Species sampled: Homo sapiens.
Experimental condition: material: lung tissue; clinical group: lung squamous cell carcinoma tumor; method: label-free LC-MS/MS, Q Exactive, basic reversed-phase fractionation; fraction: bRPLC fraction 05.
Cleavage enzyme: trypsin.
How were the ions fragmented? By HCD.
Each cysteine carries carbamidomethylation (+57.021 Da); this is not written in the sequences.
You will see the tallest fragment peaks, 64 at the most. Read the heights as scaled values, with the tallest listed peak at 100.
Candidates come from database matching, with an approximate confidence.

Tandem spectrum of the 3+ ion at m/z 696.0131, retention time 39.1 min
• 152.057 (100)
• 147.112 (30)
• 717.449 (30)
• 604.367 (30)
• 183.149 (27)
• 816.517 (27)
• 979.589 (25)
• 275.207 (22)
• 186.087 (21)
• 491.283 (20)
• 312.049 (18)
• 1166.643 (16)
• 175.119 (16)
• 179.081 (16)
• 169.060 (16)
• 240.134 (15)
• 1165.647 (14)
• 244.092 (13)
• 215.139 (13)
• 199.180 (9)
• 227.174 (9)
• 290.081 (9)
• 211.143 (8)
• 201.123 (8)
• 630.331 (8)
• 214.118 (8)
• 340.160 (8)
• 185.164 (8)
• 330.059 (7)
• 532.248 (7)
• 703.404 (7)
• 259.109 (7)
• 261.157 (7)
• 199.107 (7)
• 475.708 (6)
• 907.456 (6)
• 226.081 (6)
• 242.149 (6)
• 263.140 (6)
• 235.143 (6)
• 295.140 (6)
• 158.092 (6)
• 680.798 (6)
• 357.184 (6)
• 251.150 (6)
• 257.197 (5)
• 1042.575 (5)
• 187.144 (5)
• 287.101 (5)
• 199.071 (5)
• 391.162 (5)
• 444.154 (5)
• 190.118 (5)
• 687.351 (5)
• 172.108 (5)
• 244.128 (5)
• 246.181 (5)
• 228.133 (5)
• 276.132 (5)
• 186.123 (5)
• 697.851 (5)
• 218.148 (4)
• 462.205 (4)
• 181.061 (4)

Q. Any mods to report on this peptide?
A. Yes: carbamylation on the N-terminus.

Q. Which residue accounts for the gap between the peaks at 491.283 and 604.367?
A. A difference of 113.084 is observed; it matches leucine or isoleucine (L/I), residue mass 113.084.

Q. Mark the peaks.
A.
- y1, 147.112
- y2, 275.207
- y4, 491.283
- y5, 604.367
- y6, 717.449
- y7, 816.517
- y8, 979.589
- y10, 1165.647
- b3, 357.184
- b4^2, 259.109
- y2-H2O, 257.197
- b3-NH3, 340.160
- FQD internal, 391.162
- y10 iso1, 1166.643

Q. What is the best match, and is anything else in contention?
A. [Carbamyl]-GQKCEFQDAYVLLSEKK (prob. 95%)

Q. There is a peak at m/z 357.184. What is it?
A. m/z 357.184 is b3: the first 3 residues (GQK), charge 1+.

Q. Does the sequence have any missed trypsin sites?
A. Cleavage did not occur after K3 and K16; the total is 2.